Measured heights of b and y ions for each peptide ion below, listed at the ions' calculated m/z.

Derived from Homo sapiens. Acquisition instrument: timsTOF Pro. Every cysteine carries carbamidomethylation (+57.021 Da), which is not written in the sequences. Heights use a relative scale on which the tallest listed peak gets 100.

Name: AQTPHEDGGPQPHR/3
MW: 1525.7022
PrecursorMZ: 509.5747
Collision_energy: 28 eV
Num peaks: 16
301.151 81 b3
409.231 75 y3
447.191 37 b9²⁺
535.262 58 b5
537.289 59 y4
565.260 90 y10²⁺
613.787 55 y11²⁺
634.342 27 y5
691.363 67 y6
748.385 73 y7
863.412 100 y8
893.375 60 b9
990.428 58 b10
992.454 71 y9
1129.513 39 y10
1226.566 57 y11

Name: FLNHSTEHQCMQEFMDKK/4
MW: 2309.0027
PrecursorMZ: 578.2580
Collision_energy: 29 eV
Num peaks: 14
390.235 46 y3
521.275 61 y4
547.754 58 b9²⁺
608.762 42 y9²⁺
627.770 10 b10²⁺
668.344 48 y5
693.290 34 b11²⁺
757.319 28 b12²⁺
797.386 39 y6
821.840 100 b13²⁺
829.384 28 b7
1018.408 59 b16²⁺
1216.516 23 y9
1254.532 17 b10

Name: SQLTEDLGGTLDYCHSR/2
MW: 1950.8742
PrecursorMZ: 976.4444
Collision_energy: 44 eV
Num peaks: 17
262.151 85 y2
329.182 93 b3
399.210 69 y3
430.230 63 b4
559.241 50 y4
559.272 78 b5
674.299 75 b6
722.304 56 y5
787.383 18 b7
837.331 39 y6
844.405 37 b8
950.415 64 y7
1051.463 75 y8
1108.484 73 y9
1165.505 63 y10
1278.590 54 y11
1393.616 100 y12